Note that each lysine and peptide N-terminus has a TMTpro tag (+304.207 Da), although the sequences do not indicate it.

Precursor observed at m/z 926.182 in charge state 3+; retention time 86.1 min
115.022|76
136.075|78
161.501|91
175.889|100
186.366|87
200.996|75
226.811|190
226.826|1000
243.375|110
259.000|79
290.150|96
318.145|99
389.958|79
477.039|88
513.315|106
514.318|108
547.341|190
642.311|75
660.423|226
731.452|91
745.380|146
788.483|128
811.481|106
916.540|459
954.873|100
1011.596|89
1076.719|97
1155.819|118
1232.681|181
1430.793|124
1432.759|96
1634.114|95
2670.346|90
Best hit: ELLQQPGYIQAGYSLLNAPVAAR 0.90
Modifications: only the fixed ones; Share of listed intensity explained: 33%; Cleavages seen: 8 of 22; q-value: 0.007; Stretches of unproven order: E1-L2, P6-I9, Q10-Y13, S14-L15, L16-A18, P19-R23
Matched peaks: 136.075: immonium Y; 318.145: int(PGY); 513.315: y5; 547.341: b2; 660.423: b3; 788.483: b4; 811.481: y8; 916.540: b5; 1011.596: y10; 1430.793: y14

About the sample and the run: Proteolysis was carried out with trypsin. The instrument in this experiment was Orbitrap Fusion Lumos.